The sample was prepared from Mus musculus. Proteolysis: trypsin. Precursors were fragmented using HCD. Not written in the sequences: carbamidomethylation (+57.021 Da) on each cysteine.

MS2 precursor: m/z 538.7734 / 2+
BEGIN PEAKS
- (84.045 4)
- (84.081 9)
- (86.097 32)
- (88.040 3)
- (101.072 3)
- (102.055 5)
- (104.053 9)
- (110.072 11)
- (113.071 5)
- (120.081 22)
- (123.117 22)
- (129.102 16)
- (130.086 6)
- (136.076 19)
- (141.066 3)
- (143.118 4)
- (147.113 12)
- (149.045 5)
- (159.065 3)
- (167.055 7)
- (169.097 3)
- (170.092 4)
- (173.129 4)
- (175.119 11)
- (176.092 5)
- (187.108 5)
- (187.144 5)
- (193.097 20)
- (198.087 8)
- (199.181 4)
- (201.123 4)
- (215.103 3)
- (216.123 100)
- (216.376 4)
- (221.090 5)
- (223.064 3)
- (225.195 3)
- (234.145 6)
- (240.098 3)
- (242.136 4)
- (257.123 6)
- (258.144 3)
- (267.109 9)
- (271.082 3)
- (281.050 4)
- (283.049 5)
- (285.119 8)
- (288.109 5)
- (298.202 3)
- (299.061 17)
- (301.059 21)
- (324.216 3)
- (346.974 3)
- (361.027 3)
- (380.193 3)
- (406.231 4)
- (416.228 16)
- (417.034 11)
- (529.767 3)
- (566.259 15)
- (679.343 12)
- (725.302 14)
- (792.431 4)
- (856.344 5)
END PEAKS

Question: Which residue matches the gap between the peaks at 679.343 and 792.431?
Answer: That is a gap of 113.088, so it matches leucine or isoleucine (L/I) (residue mass 113.084).

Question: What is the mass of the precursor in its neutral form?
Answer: First m/z − 1.00728, then × 2: 1075.532 Da.

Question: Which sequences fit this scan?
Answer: (+26)-NGSLICTASK (confidence 0.85) / other (confidence 0.15)

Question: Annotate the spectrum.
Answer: 84.081 -> immonium K-NH3, 86.097 -> immonium L/I, 113.071 -> a1, 129.102 -> y1-H2O, 130.086 -> y1-NH3, 141.066 -> b1, 147.113 -> y1, 170.092 -> a2, 198.087 -> b2, 234.145 -> y2, 257.123 -> a3, 258.144 -> int. GSL, 267.109 -> b3-H2O, 285.119 -> b3, 380.193 -> b4-H2O, 406.231 -> y4, 529.767 -> prec-H2O++, 566.259 -> y5, 679.343 -> y6, 792.431 -> y7

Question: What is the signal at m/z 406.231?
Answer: Identity of m/z 406.231: y4 - the last 4 residues (TASK), charge 1+.

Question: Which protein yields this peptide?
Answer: Coronin-1C (Coro1c, Q9WUM4), residues 185 to 194.